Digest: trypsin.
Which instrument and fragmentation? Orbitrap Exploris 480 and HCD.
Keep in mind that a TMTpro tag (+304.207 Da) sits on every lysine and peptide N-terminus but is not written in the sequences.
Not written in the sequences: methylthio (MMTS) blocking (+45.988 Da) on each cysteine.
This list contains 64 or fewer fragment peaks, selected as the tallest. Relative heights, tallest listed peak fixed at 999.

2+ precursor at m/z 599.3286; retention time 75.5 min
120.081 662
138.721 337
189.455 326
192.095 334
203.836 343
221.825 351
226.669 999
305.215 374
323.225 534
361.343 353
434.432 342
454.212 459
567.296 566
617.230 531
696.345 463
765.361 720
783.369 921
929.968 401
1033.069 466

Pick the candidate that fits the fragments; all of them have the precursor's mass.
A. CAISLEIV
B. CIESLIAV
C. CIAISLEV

Option B: CIESLIAV. How many b and y ions match? 1 for A, 4 for B and 2 for C.

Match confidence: probable
What each peak is:
305.22,whole tag
454.21,b1
567.30,b2
696.35,b3
765.36,b4-18
783.37,b4